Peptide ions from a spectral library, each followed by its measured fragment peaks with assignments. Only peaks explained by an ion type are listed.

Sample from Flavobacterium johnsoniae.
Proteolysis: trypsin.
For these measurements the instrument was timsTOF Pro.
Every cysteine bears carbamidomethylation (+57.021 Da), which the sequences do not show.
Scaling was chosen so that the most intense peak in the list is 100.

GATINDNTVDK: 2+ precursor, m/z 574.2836
325.185	7	b4-18
343.201	4	b4
361.211	3	y3
462.252	6	y4
510.248	11	y9^2
559.268	4	y5-17
565.281	6	parent-18^2
576.300	14	y5
673.322	9	y6-18
691.328	19	y6
787.347	9	b8
788.350	38	y7-17
805.369	100	y7
868.405	1	b9-18
918.464	38	y8
983.443	3	b10-18
1019.491	6	y9
1020.494	7	y9+i
Assignment confidence: 99%